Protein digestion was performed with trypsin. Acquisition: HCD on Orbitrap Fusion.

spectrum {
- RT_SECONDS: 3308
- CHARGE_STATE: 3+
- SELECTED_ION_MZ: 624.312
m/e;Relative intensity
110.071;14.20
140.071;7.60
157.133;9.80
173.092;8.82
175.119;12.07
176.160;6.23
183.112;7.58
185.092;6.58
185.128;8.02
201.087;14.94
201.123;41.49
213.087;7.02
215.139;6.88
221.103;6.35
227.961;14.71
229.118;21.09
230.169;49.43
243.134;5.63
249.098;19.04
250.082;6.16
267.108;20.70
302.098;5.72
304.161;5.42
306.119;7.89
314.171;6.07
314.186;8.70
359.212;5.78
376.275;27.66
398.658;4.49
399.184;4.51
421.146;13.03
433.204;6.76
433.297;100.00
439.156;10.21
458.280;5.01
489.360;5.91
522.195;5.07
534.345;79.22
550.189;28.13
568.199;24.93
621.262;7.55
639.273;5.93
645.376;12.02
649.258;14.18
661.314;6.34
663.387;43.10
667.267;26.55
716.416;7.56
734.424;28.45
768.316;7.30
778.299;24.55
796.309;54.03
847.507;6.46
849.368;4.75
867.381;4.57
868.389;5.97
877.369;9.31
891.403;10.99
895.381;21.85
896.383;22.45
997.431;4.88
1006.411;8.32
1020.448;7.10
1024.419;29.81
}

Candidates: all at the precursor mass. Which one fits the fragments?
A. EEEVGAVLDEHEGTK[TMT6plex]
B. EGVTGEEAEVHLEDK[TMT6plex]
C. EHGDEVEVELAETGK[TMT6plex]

Answer: C
Matches among the b and y ions: 3 for A, 1 for B and 14 for C.

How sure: 99%
What each peak is:
- imm(H), 110.07
- int. LA-CO, 157.13
- int. AE-CO, 173.09
- int. LA, 185.13
- int. AE, 201.09
- int. EV-CO, 201.12
- int. EL-CO, 215.14
- int. EV, 229.12
- tag ion, 230.17
- int. EL, 243.13
- b2-H2O, 249.10
- b2, 267.11
- int. GDE, 302.10
- b3-H2O, 306.12
- int. ELA, 314.17
- y1, 376.28
- b7++, 398.66
- b4-H2O, 421.15
- y2, 433.30
- b4, 439.16
- y3, 534.35
- b5-H2O, 550.19
- b5, 568.20
- a6, 639.27
- y4-H2O, 645.38
- b6-H2O, 649.26
- y4, 663.39
- b6, 667.27
- y5-H2O, 716.42
- y5, 734.42
- a7, 768.32
- b7-H2O, 778.30
- b7, 796.31
- y6, 847.51
- a8, 867.38
- b8-H2O, 877.37
- b8, 895.38
- b8 M+1, 896.38
- b9-H2O, 1006.41
- b9, 1024.42